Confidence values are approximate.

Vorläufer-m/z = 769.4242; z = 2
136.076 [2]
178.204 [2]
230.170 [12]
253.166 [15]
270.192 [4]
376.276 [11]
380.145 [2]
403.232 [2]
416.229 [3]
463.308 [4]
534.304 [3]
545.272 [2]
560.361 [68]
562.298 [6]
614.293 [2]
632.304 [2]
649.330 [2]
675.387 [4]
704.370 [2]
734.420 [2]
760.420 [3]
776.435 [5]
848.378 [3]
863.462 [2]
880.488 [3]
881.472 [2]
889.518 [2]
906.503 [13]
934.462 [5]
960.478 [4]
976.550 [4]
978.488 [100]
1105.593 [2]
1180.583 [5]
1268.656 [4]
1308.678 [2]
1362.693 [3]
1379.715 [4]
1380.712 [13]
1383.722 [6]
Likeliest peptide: IRYESLTDPSK(tmt)
Probability: 99%
PTMs: a TMT 6/10/11-plex tag on K11
Formula: C65[13C]4H113N16[15N]O22
Monoisotopic mass: 1536.8351 Da
Error: -0.8 ppm
Matched intensity: 80%
Bond coverage: 9 of 10
Neutral mass: 1536.834 Da
Identified fragments: y(1) (376.276) | y(2) (463.308) | y(3) (560.361) | y(4) (675.387) | y(5) (776.435) | y(6) (889.518) | y(7) (976.550) | y(8) (1105.593) | y(9) (1268.656) | b(2) (270.192) | b(4) (562.298) | b(5) (649.330) | b(7) (863.462) | b(8) (978.488) | y(10)-NH3^2+ (704.370) | b(2)-NH3 (253.166) | b(3)-NH3 (416.229) | b(4)-NH3 (545.272) | b(5)-NH3 (632.304) | b(8)-H2O (960.478) | a(4) (534.304) | precursor-H2O^2+ (760.420) | int. YES (380.145) | imm(Y) (136.076) | cleaved tag (230.170)

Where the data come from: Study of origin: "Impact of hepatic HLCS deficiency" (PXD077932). Sample: Mus musculus. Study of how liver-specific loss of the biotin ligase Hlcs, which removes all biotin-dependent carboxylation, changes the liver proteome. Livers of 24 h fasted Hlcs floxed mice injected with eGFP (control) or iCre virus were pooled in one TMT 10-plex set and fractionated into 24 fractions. Conditions of this sample: run type: fraction series; material: liver; genotype: Hlcs floxed; time: 24 h fasted; tmt mix: eGFP-injected control and iCre-injected Hlcs liver knockout; fraction: 18. Peptides were generated by digestion with trypsin. Peptides were fragmented with HCD and the spectra were recorded on Orbitrap Fusion Lumos.